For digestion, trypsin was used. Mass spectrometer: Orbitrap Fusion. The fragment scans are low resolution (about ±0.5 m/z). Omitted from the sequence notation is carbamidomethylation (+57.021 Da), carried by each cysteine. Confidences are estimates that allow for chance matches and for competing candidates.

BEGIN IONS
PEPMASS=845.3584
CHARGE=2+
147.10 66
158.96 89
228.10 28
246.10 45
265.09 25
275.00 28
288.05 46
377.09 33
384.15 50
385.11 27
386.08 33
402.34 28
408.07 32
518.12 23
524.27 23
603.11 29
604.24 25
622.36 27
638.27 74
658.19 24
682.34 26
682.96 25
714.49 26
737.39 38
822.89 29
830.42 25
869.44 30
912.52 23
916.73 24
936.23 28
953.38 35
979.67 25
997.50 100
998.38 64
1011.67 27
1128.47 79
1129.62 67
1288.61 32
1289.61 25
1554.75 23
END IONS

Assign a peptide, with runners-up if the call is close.
TGENCMEMVNFMVK (high)

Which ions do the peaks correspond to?
147.10 is y1 | 246.10 is y2 | 377.09 is y3 | 524.27 is y4 | 638.27 is y5 | 737.39 is y6 | 997.50 is y8 | 1128.47 is y9 | 1288.61 is y10 | 158.96 is b2 | 288.05 is b3 | 953.38 is b8 | 228.10 is y2-18 | 384.15 is b4-18 | 936.23 is b8-17 | 998.38 is y8 13C | 1129.62 is y9 13C | 1289.61 is y10 13C

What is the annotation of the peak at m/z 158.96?
Ion b2 is the peak at m/z 158.96: the first 2 residues (TG), charge 1+.

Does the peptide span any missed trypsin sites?
None present.

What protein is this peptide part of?
GDSL esterase/lipase At3g14220 (At3g14220, Q9LJP2), residues 222 to 235; the same sequence is also encoded elsewhere (other genes: 4).